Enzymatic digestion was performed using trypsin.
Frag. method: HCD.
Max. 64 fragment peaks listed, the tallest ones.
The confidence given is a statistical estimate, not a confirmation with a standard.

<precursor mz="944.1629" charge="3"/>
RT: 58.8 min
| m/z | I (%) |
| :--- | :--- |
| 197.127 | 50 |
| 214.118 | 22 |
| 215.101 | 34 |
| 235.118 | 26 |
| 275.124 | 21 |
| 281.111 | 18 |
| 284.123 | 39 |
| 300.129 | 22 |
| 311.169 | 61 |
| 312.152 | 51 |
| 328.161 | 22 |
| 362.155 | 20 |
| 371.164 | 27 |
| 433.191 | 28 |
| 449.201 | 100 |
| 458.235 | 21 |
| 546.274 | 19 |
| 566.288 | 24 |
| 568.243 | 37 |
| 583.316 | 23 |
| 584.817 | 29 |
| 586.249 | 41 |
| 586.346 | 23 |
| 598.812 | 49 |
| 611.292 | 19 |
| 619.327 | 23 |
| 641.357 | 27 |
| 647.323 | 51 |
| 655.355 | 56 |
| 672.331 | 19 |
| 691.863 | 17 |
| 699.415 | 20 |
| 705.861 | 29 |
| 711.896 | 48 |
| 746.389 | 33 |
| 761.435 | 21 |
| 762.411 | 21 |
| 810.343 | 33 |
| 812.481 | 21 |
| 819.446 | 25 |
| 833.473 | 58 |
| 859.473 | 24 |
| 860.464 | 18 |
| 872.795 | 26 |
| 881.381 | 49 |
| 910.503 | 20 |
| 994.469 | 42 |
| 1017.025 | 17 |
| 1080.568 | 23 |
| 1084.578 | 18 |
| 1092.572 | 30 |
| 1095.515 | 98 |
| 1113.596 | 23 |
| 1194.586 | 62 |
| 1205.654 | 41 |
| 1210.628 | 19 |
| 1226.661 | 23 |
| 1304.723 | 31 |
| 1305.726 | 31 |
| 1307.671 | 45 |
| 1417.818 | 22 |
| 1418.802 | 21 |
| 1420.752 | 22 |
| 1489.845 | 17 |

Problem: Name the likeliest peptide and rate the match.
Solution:
#1 VDPVNFKLLSHC[+57.0215]LLVTLASHHPADF: 99%

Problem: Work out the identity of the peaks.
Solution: b2 at 215.101, y2 at 281.111, internal-PAD at 284.123, internal-PVN at 311.169, b3 at 312.152, internal-SHH at 362.155, internal-ASHH at 433.191, y4 at 449.201, internal-PVNF at 458.235, y5-18 at 568.243, b6 at 672.331, internal-PVNFKL at 699.415, b12^2 at 705.861, y7 at 810.343, b15-18^2 at 859.473, y23^3 at 872.795, y8 at 881.381, y9 at 994.469, y10 at 1095.515, y11 at 1194.586, y21^2 at 1210.628, y12 at 1307.671, y13 at 1420.752